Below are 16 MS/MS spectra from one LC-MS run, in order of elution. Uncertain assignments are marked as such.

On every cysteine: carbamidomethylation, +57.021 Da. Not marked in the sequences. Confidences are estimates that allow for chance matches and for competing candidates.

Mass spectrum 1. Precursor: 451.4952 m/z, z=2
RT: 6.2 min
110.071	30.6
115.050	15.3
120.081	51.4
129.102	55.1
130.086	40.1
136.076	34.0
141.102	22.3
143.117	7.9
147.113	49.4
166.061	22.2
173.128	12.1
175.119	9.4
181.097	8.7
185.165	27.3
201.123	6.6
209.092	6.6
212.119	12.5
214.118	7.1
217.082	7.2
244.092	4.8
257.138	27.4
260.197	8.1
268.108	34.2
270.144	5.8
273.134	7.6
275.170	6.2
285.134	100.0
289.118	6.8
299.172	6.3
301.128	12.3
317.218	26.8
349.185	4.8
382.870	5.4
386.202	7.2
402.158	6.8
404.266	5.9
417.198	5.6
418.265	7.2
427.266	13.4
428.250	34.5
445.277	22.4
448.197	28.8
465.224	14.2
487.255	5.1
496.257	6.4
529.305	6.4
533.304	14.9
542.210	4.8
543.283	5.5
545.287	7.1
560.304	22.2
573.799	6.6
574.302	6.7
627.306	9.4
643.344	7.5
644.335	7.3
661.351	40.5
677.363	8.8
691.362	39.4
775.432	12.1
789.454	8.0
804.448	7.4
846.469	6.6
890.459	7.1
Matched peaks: no assignments
Ranked matches: unknown

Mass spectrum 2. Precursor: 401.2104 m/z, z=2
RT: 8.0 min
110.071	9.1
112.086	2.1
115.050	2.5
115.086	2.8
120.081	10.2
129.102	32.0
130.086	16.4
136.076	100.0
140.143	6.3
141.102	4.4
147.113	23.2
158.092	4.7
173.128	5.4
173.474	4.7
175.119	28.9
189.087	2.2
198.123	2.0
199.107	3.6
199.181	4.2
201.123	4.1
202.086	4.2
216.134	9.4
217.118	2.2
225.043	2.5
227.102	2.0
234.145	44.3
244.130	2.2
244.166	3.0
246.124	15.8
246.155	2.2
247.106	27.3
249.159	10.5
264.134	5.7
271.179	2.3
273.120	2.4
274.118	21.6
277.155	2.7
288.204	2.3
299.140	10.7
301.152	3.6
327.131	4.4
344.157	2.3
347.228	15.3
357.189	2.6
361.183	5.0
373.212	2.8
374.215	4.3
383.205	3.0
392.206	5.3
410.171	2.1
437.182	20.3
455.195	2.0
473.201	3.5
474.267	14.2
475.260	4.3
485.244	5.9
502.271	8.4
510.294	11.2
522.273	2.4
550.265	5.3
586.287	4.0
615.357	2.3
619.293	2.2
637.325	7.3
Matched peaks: no assignments
Ranked matches: not identified

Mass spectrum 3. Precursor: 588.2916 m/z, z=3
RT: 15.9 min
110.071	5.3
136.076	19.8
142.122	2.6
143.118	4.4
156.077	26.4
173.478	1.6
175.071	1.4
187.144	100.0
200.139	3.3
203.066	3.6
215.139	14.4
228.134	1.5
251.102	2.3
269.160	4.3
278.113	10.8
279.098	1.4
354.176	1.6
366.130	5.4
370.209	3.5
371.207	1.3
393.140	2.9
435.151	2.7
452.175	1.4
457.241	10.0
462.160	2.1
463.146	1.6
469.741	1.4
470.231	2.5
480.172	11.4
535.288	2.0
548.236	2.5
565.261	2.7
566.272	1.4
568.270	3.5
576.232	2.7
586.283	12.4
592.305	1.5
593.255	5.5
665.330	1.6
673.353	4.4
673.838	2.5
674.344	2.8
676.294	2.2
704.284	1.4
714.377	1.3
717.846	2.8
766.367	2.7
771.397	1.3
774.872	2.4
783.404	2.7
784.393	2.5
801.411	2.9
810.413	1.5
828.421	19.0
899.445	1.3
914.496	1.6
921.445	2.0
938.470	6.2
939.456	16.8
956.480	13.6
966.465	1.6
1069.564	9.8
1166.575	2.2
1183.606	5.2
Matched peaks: no assignments
Ranked matches: unidentified

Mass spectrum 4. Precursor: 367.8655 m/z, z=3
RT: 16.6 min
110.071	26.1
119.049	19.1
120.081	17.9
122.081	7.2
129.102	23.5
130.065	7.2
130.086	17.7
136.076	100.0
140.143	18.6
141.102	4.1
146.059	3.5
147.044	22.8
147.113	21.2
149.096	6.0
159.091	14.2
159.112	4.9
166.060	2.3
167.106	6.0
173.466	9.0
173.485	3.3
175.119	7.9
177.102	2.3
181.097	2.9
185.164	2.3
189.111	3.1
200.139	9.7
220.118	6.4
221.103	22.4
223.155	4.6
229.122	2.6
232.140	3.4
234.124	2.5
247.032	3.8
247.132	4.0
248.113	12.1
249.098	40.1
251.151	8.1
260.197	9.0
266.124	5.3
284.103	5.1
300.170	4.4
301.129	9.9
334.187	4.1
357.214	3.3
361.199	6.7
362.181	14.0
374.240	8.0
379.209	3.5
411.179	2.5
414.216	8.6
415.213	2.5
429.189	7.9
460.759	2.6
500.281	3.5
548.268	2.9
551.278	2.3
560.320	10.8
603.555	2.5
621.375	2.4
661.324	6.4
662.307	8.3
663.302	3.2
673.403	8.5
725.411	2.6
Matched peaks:
147.113: y1 +K
260.197: y2 +I
374.240: y3 +N
560.320: y4 +W
673.403: y5 +L
429.189: b3 +YQH
129.102: y1-18
130.086: y1-17
357.214: y3-17
411.179: b3-18
379.209: int QHL
414.216: int LWN
110.071: H immonium
136.076: Y immonium
159.091: W immonium
Ranked matches:
- YQHLWNIK 90%
Calculated monoisotopic mass: 1100.5767 Da
Source protein: Glutathione S-transferase kappa 1 (Gstk1, Q9DCM2)
Position in protein: 29-36
Residues whose order the peaks leave open: Y1-H3

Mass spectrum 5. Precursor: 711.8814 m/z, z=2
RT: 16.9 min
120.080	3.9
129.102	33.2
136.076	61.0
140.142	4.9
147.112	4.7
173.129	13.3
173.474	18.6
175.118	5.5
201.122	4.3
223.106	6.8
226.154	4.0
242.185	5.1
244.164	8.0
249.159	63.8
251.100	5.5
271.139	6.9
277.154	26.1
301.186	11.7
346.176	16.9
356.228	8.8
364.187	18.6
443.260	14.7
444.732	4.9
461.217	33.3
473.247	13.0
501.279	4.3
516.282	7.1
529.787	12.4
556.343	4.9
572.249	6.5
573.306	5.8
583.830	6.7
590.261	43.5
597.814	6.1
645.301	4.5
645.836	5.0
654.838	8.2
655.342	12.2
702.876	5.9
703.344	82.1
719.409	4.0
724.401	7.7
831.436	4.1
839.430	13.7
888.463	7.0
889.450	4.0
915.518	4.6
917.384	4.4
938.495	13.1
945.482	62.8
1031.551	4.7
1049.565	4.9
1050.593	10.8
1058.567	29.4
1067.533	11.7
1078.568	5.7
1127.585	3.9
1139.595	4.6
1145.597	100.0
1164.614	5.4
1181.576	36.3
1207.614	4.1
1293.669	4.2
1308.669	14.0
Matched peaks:
175.118: y1 +R
724.401: y6
839.430: y7 +D
938.495: y8 +V
1067.533: y9 +E
1181.576: y10 +N
655.342: y11^2 +K
242.185: b2 +IK
356.228: b3 +N
702.876: parent-18^2
120.080: F immonium
Ranked matches:
- IKNEVDSTLTFR 90%
Calculated monoisotopic mass: 1421.7514 Da
Source protein: Succinate dehydrogenase [ubiquinone] iron-sulfur subunit, mitochondrial (Sdhb, Q9CQA3)
Position in protein: 81-92
Residues whose order the peaks leave open: S7-F11

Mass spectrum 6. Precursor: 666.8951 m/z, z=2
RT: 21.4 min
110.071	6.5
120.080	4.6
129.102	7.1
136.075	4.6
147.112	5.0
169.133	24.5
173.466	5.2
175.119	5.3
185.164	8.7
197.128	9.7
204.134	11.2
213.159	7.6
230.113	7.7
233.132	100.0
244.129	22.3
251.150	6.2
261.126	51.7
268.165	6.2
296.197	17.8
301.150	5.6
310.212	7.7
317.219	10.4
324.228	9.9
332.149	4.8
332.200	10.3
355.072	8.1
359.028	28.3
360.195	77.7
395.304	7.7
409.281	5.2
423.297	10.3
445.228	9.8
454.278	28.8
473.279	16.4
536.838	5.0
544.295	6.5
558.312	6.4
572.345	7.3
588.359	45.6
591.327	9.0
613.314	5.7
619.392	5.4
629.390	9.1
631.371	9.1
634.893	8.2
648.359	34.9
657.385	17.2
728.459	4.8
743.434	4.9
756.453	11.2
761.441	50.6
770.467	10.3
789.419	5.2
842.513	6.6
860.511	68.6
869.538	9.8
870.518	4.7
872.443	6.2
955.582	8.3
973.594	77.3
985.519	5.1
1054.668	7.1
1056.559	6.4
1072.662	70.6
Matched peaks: no assignments
Ranked matches: unassigned

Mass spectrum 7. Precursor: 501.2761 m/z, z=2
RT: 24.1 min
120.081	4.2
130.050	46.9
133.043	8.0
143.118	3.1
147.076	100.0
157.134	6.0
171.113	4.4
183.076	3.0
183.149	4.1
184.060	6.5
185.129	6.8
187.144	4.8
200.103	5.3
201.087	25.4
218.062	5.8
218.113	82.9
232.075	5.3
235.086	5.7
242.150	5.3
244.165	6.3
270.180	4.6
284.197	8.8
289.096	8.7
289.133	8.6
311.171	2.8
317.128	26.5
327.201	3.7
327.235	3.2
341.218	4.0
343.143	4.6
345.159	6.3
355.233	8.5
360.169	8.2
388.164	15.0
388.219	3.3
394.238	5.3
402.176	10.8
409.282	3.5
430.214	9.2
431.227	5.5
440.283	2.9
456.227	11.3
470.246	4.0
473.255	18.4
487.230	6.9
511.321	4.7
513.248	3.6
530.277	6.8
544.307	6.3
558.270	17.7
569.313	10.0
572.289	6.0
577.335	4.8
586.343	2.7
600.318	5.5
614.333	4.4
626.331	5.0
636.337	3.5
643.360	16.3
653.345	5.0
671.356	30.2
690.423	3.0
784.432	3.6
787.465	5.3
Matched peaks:
147.076: y1 +Q
218.113: y2 +A
388.219: y4 +GI
185.129: b2 +LA
345.159: b3 +C
402.176: b4 +G
614.333: b6 +VI
671.356: b7 +G
784.432: b8 +I
130.050: y1-17
200.103: y2-18
201.087: y2-17
653.345: b7-18
157.134: a2
643.360: a7
143.118: int IG-28
171.113: int IG
232.075: int AC
242.150: int GIA
270.180: int GVI
284.197: int IGI
289.096: int ACG
317.128: int CGV
327.201: int GVIG
355.233: int IGIA
388.164: int ACGV
430.214: int CGVI
133.043: C(cam) immonium
Ranked matches:
- LACGVIGIAQ 90%
Calculated monoisotopic mass: 1000.5376 Da
Source protein: Superoxide dismutase [Cu-Zn] (Sod1, P08228)
Position in protein: 145-154
Residues whose order the peaks leave open: L1-A2, V5-I6

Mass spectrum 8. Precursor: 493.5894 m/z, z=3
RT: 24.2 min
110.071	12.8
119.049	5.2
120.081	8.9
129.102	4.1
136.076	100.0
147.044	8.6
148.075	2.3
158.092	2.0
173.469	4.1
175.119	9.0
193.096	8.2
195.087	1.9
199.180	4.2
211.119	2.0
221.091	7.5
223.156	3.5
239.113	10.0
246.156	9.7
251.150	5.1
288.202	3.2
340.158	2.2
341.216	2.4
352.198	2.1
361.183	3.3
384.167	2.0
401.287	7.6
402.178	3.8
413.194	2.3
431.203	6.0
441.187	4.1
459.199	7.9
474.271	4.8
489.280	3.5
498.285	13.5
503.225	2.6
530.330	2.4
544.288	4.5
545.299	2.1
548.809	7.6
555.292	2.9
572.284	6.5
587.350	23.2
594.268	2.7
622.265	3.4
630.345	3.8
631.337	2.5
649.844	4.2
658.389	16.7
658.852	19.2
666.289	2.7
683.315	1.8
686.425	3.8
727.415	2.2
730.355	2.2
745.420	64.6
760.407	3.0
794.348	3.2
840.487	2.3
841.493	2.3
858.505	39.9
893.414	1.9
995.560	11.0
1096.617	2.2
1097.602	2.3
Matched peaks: no assignments
Ranked matches: unknown

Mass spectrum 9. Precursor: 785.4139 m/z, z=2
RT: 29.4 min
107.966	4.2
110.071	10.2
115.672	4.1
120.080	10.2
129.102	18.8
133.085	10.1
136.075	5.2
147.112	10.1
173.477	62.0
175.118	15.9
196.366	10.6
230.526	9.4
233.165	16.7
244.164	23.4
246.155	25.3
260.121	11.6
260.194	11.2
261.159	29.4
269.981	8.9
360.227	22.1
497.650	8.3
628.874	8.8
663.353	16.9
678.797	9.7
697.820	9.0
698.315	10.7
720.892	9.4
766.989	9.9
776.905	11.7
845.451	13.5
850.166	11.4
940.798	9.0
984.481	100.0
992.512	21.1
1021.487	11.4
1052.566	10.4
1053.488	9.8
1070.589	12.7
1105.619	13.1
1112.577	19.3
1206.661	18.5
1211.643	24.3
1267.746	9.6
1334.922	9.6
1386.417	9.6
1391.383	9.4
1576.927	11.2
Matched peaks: no assignments
Ranked matches: no confident match

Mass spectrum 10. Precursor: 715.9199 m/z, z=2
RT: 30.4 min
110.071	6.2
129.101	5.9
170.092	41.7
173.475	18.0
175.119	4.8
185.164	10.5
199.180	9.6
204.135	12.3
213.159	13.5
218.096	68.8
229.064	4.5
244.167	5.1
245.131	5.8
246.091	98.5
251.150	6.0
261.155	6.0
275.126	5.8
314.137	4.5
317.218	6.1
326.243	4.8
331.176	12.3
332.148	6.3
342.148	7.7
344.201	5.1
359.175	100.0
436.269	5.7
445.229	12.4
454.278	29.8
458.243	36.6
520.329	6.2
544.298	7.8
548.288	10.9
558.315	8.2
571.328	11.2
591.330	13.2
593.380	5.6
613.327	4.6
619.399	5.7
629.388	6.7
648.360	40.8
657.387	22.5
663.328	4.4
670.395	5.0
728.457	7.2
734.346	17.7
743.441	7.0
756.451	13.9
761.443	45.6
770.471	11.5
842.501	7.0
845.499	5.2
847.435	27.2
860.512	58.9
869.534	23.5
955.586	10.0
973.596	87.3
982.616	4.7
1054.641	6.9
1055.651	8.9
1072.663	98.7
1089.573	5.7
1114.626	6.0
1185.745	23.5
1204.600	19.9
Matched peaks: no assignments
Ranked matches: no reliable match

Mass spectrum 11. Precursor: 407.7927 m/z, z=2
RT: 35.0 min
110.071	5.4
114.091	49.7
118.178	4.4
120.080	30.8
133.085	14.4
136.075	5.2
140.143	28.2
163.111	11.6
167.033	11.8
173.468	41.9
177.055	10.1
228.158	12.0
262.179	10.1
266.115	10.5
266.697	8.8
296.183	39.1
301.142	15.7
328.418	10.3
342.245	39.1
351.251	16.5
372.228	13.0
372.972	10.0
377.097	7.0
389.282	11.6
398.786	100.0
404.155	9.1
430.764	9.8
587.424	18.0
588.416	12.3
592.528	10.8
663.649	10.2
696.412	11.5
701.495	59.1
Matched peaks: no assignments
Ranked matches: no confident match

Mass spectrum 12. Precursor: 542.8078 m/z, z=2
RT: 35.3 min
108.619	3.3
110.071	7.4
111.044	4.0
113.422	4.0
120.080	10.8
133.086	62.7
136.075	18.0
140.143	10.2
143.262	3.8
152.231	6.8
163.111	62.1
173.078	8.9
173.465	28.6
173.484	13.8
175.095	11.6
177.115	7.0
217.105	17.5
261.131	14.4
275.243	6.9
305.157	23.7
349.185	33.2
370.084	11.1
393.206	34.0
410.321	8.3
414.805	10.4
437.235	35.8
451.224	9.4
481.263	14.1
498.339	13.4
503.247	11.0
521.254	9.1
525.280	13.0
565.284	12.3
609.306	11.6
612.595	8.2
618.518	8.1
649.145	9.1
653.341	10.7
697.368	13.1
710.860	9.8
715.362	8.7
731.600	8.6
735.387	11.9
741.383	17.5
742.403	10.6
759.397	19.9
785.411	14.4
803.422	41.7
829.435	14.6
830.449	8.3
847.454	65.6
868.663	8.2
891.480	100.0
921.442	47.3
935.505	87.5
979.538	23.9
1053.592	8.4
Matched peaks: no assignments
Ranked matches: unassigned

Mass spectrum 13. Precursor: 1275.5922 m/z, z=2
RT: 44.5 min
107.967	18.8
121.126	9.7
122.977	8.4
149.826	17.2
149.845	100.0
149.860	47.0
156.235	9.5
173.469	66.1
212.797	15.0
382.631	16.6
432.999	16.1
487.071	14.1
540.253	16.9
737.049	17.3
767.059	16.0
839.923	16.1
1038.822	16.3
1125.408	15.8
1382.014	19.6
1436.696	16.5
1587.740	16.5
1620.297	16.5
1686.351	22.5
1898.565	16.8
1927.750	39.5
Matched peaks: no assignments
Ranked matches: unidentified

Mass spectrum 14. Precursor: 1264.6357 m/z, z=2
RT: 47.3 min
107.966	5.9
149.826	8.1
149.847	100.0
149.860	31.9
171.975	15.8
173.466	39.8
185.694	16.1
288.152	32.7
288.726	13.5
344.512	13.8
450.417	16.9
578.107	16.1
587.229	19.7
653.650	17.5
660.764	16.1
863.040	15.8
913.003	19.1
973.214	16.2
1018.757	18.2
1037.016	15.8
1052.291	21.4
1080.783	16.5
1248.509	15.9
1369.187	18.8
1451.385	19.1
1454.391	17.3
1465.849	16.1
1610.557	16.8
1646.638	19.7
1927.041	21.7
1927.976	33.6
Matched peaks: no assignments
Ranked matches: unidentified

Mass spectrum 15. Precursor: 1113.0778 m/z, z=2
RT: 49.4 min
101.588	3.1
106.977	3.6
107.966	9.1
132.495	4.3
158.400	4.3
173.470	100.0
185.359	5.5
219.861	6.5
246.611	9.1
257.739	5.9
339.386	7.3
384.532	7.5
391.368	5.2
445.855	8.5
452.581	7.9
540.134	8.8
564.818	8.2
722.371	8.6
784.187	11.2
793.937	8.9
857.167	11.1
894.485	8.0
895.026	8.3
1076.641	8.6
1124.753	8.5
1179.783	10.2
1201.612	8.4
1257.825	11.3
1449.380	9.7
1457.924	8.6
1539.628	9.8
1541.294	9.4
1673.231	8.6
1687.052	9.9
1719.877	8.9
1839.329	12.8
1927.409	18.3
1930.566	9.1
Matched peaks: no assignments
Ranked matches: no reliable match

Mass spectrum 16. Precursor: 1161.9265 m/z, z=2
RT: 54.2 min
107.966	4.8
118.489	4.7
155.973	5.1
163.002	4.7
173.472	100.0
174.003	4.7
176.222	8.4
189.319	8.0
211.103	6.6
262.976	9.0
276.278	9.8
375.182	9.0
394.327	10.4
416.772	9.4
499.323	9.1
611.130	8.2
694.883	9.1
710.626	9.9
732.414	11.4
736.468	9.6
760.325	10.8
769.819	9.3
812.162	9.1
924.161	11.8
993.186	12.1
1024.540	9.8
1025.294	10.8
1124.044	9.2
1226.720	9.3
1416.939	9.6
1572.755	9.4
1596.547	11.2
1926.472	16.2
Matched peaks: no assignments
Ranked matches: no reliable match

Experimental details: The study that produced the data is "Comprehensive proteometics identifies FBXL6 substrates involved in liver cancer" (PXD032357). The sample was sourced from Mus musculus. Recorded for this sample: material: liver tissue; health: tumour-adjacent tissue. The sample was digested using trypsin. Spectra were recorded on Orbitrap Fusion using HCD fragmentation.